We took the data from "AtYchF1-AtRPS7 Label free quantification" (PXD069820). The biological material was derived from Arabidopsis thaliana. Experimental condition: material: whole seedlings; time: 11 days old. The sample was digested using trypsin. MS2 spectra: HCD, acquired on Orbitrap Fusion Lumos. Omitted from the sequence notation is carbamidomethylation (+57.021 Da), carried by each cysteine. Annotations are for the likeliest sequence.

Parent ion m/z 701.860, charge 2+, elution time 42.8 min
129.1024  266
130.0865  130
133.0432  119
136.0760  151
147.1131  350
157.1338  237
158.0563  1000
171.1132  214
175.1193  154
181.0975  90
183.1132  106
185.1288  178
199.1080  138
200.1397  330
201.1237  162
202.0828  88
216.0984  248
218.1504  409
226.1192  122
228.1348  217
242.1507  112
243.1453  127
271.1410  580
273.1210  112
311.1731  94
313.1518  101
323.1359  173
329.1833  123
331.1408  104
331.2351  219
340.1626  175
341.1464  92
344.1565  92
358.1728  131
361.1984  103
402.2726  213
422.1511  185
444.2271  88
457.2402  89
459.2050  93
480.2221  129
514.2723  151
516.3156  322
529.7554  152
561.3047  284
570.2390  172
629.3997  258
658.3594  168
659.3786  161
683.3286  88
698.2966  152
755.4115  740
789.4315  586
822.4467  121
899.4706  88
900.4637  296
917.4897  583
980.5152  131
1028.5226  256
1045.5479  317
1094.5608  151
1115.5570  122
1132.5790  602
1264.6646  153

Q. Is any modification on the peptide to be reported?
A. Modified: yes (carbamylation on the N-terminus).

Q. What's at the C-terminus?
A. The residue is lysine (K).

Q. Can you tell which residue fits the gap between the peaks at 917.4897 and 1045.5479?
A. The gap equals 128.0582 and corresponds to glutamine (Q), which has a residue mass of 128.0586.

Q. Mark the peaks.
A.
- b1, 158.0563
- y10, 1132.5790
- y7, 789.4315
- y8, 917.4897
- b2, 271.1410
- y2, 218.1504
- y1, 147.1131
- y2-H2O, 200.1397
- y5, 516.3156
- y9, 1045.5479
- y8-NH3, 900.4637
- y1-H2O, 129.1024
- y6, 629.3997
- y9-NH3, 1028.5226
- SQ internal, 216.0984
- AL-CO internal, 157.1338
- y3, 331.2351
- LN internal, 228.1348
- y4, 402.2726
- AL internal, 185.1288
- b3-H2O, 340.1626
- y2-NH3, 201.1237
- b3, 358.1728
- y1-NH3, 130.0865
- a2, 243.1453
- LSQ internal, 329.1833
- y10-NH3, 1115.5570
- immonium C(cam), 133.0432
- LSQ-H2O internal, 311.1731
- CLNA internal, 459.2050
- SQQ internal, 344.1565
- b3-NH3, 341.1464
- LSQQ internal, 457.2402

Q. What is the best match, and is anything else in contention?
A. (carb)-NLSQQCLNALAK (prob. 0.90)

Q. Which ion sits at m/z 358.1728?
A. Ion: b3. m/z: 358.1728. Corresponds to the first 3 residues (NLS), charge 1+.

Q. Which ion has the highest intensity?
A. m/z 158.0563 is due to b1, that is, the first residue (N), charge 1+.

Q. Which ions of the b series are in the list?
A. b1, b2 and b3.